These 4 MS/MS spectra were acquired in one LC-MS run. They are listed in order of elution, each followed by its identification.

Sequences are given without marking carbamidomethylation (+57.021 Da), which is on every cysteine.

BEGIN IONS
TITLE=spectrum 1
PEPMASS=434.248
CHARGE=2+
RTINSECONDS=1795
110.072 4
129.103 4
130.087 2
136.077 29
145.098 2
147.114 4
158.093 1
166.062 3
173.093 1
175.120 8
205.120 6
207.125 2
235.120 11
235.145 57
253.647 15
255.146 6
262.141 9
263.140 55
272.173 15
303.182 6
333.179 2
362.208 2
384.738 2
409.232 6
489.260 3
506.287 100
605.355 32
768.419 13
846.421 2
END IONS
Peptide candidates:
1. VYVPHPR | confident, 99%
Calculated monoisotopic mass: 866.4763 Da
Peak identities:
* 175.12 = y1
* 272.17 = y2
* 409.23 = y3
* 506.29 = y4
* 253.65 = y4++
* 605.36 = y5
* 303.18 = y5++
* 768.42 = y6
* 263.14 = b2
* 362.21 = b3
* 158.09 = y1-NH3
* 255.15 = y2-NH3
* 489.26 = y4-NH3
* 235.15 = a2
* 207.13 = internal PH-CO
* 235.12 = internal PH
* 110.07 = H immonium
* 136.08 = Y immonium

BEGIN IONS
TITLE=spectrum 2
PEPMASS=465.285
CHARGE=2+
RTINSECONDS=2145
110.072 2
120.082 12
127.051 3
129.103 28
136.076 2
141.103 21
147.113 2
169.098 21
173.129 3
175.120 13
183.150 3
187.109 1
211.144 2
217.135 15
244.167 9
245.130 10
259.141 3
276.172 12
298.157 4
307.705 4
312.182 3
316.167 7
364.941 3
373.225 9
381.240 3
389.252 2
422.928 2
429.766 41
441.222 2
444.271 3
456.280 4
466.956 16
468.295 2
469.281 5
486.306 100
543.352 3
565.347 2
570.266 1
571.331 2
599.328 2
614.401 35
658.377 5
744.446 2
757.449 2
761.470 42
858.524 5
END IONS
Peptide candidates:
1. APFKPITR | confident, 99%
Calculated monoisotopic mass: 928.5494 Da
Peak identities:
* 175.12 = y1
* 276.17 = y2
* 389.25 = y3
* 486.31 = y4
* 614.40 = y5
* 307.71 = y5++
* 761.47 = y6
* 381.24 = y6++
* 858.52 = y7
* 429.77 = y7++
* 169.10 = b2
* 316.17 = b3
* 259.14 = y2-NH3
* 468.30 = y4-H2O
* 469.28 = y4-NH3
* 744.45 = y6-NH3
* 298.16 = b3-H2O
* 141.10 = a2
* 456.28 = parent-H2O++
* 183.15 = internal PI-CO
* 211.14 = internal PI
* 217.14 = internal PF-CO
* 245.13 = internal PF
* 373.23 = internal PFK
* 120.08 = F immonium

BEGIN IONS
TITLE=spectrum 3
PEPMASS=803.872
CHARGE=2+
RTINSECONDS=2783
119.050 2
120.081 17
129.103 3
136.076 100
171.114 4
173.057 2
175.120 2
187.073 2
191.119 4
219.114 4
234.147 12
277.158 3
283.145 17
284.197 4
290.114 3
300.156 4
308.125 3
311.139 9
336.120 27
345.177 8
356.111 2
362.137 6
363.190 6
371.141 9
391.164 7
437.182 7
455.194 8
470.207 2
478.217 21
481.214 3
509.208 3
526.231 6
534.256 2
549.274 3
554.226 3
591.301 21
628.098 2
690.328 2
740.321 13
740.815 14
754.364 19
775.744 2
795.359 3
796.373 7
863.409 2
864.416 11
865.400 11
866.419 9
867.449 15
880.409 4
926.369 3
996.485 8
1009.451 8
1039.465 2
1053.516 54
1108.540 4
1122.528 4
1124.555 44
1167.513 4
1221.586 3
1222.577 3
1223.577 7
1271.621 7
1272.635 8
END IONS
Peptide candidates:
1. GDYFAGELYLDESK | confident, 99%
Calculated monoisotopic mass: 1605.7199 Da
Peak identities:
* 234.15 = y2
* 363.19 = y3
* 478.22 = y4
* 591.30 = y5
* 754.36 = y6
* 867.45 = y7
* 996.49 = y8
* 1053.52 = y9
* 1124.56 = y10
* 1271.62 = y11
* 173.06 = b2
* 336.12 = b3
* 554.23 = b5
* 129.10 = y1-H2O
* 345.18 = y3-H2O
* 308.13 = a3
* 526.23 = a5
* 795.36 = parent-NH3++
* 187.07 = internal GE
* 191.12 = internal FA-CO
* 219.11 = internal FA
* 277.16 = internal LY
* 283.15 = internal YF-CO
* 300.16 = internal GEL
* 311.14 = internal YF
* 120.08 = F immonium
* 136.08 = Y immonium

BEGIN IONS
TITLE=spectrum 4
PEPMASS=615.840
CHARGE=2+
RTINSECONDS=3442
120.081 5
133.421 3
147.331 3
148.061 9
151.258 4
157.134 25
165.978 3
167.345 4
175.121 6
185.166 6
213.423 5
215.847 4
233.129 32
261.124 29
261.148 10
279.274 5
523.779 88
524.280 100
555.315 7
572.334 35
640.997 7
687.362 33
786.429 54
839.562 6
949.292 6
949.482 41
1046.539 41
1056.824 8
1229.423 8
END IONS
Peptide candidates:
1. ALPYVDHFLR | confident, 99%
Calculated monoisotopic mass: 1229.6557 Da
Peak identities:
* 175.12 = y1
* 572.33 = y4
* 687.36 = y5
* 786.43 = y6
* 1046.54 = y8
* 523.78 = y8++
* 555.32 = y4-NH3
* 157.13 = a2
* 233.13 = internal PY-CO
* 261.12 = internal PY
* 120.08 = F immonium
* 524.28 = y8++ M+1

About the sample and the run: Organism of origin: Homo sapiens. Fragmentation technique: HCD.